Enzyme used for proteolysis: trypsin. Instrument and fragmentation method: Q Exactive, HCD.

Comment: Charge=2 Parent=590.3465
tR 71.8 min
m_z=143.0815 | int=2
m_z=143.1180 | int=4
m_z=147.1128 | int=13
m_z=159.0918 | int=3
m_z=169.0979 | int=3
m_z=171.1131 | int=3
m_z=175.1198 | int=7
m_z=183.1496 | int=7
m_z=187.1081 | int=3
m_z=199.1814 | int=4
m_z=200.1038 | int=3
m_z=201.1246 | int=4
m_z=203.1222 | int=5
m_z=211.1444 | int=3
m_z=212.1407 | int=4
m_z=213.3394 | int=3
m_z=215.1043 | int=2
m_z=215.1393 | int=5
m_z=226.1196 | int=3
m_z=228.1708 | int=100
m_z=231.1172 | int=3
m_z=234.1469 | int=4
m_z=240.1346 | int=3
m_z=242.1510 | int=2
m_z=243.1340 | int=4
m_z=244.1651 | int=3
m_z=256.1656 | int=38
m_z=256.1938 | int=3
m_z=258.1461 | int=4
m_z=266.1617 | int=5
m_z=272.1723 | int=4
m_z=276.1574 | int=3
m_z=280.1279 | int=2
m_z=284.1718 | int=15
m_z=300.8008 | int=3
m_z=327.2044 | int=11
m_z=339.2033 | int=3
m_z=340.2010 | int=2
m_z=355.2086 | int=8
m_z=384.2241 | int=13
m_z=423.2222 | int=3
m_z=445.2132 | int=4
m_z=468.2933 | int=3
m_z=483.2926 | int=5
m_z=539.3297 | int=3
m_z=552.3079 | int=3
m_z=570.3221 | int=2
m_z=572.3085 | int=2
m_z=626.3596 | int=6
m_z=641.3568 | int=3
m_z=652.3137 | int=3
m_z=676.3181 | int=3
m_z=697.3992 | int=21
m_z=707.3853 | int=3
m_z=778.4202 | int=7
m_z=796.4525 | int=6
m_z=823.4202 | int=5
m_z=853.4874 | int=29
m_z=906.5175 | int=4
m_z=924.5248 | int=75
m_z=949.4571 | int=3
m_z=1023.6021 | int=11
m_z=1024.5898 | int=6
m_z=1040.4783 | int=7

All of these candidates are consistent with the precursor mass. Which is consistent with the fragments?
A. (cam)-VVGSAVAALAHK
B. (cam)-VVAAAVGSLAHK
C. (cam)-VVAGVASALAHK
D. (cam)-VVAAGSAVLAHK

C: (cam)-VVAGVASALAHK. Matched fragment ions of the b and y series: 10 for A, 9 for B, 15 for C and 9 for D.

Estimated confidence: 0.85
Interpreted peaks: 143.12 -> VA-CO internal, 147.11 -> y1, 171.11 -> VA internal, 228.17 -> a2, 240.13 -> VAS-H2O internal, 256.17 -> b2, 258.15 -> VAS internal, 266.16 -> y2-H2O, 284.17 -> y2, 327.20 -> b3, 340.20 -> y7-H2O(2+), 355.21 -> y3, 384.22 -> b4, 468.29 -> y4, 483.29 -> b5, 539.33 -> y5, 626.36 -> y6, 641.36 -> b7, 697.40 -> y7, 853.49 -> y9, 906.52 -> y10-H2O, 924.52 -> y10, 1023.60 -> y11